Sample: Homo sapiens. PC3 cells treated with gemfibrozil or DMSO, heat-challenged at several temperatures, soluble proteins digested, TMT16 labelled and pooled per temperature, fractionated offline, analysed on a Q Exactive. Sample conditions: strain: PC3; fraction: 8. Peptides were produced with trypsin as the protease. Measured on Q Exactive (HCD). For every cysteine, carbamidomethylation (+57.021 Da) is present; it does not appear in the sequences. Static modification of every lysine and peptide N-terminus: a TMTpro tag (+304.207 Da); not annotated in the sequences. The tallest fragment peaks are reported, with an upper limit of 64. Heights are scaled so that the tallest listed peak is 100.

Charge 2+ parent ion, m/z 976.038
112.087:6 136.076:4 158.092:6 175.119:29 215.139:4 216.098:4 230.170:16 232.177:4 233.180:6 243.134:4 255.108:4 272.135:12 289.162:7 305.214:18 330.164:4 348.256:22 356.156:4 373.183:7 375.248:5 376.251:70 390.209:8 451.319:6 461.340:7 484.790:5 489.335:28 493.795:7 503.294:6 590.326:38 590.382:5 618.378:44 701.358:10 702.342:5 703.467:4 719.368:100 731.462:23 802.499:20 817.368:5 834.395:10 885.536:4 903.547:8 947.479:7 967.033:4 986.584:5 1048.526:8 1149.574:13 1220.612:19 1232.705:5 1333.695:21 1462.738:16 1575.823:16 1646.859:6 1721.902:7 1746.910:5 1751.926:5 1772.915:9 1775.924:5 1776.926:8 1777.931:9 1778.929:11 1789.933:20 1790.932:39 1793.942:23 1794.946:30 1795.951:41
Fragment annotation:
- 175.119: y1 +R
- 289.162: y2 +N
- 390.209: y3 +T
- 503.294: y4 +L
- 590.326: y5 +S
- 719.368: y6 +E
- 834.395: y7 +D
- 947.479: y8 +L
- 1048.526: y9 +T
- 1149.574: y10 +T
- 1220.612: y11 +A
- 1333.695: y12 +L
- 1462.738: y13 +E
- 1575.823: y14 +I
- 376.251: b1 +A
- 489.335: b2 +I
- 618.378: b3 +E
- 731.462: b4 +L
- 802.499: b5 +A
- 903.547: b6 +T
- 1232.705: b9 +TLD
- 158.092: y1-NH3
- 272.135: y2-NH3
- 373.183: y3-NH3
- 701.358: y6-H2O
- 702.342: y6-NH3
- 817.368: y7-NH3
- 885.536: b6-H2O
- 986.584: b7-H2O
- 348.256: a1
- 461.340: a2
- 590.382: a3
- 703.467: a4
- 967.033: p-H2O²⁺
- 215.139: int TL
- 216.098: int TN
- 243.134: int IE
- 330.164: int TLD
- 112.087: imm(R-NH3)
- 305.214: whole tag
Top candidate: AIELATTLDESLTNR (prob. 99%)
Mods: only the fixed ones
Monoisotopic mass: 1950.0594 Da
Matched intensity: 69%
Cleavages seen: 14 of 14
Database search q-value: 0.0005
Protein: N-alpha-acetyltransferase 15, NatA auxiliary subunit (NAA15, Q9BXJ9)
Protein's organism: Homo sapiens